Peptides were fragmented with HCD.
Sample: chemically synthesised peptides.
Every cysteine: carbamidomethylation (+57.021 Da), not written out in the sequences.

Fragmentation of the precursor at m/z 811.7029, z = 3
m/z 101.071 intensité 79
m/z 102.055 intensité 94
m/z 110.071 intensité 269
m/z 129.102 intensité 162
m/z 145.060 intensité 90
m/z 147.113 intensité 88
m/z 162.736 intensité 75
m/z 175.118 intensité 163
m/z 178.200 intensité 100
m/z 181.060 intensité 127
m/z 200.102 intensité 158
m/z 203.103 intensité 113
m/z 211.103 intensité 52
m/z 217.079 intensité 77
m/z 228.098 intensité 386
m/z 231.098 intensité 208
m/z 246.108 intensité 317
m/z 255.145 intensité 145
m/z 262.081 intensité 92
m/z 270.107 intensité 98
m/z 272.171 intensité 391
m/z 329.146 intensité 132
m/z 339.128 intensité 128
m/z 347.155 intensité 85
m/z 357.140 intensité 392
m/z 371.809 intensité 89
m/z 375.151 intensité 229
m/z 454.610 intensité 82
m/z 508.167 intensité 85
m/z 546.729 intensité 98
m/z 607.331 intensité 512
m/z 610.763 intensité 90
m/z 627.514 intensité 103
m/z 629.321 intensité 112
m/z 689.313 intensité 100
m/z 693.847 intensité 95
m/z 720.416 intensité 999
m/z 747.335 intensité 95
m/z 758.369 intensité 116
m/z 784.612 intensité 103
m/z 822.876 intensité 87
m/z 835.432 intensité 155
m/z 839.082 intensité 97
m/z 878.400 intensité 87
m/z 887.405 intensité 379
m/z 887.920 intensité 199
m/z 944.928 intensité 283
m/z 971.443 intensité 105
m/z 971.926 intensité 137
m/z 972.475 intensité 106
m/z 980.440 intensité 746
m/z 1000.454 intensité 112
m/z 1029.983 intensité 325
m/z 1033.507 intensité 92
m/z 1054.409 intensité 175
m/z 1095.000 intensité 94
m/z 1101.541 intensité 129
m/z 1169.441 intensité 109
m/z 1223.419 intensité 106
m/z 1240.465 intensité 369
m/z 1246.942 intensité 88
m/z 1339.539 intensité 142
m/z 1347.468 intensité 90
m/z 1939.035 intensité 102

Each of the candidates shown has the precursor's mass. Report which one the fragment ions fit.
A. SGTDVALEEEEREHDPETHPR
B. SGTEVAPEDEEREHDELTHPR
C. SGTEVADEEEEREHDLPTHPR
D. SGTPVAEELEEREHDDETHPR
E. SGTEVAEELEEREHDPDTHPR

C; SGTEVADEEEEREHDLPTHPR. b and y ions matched: 4 for A, 8 for B, 17 for C, 4 for D and 8 for E.

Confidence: almost certain
Fragment annotation:
  175.118 y(1)
  272.171 y(2)
  607.331 y(5)
  720.416 y(6)
  835.432 y(7)
  1101.541 y(9)
  629.321 y(10)^2
  693.847 y(11)^2
  758.369 y(12)^2
  822.876 y(13)^2
  887.405 y(14)^2
  944.928 y(15)^2
  980.440 y(16)^2
  1029.983 y(17)^2
  145.060 b(2)
  246.108 b(3)
  375.151 b(4)
  255.145 y(2)-NH3
  878.400 y(14)-H2O^2
  971.443 y(16)-H2O^2
  971.926 y(16)-NH3^2
  228.098 b(3)-H2O
  357.140 b(4)-H2O
  347.155 a(4)
  203.103 internal TE-CO
  231.098 internal TE
  102.055 Imm-E
  110.071 Imm-H